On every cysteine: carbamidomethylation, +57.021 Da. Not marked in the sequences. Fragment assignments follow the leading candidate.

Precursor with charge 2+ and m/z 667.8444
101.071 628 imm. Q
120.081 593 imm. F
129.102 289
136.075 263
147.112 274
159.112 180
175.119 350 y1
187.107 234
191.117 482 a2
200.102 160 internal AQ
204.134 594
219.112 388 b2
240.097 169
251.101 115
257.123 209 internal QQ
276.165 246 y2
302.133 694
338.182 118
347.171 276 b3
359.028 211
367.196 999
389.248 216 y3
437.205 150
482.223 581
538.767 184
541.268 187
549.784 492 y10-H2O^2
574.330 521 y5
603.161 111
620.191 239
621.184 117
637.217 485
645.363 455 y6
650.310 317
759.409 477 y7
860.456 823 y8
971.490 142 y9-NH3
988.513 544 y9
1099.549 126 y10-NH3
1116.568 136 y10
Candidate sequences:
1. FAQQTNAGQLTR - 0.99
Molecular formula: C56H91N19O19
Mass error: +0.3 ppm
Intensity explained: 53%

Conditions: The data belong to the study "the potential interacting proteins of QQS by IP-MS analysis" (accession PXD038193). The sample material stems from Arabidopsis thaliana. Recorded for this sample: material: anthers; time: flower stage 12-15; genotype: wild type; extract: anti-FLAG immunoprecipitation. Enzyme used for proteolysis: trypsin. Data were collected with HCD fragmentation on LTQ.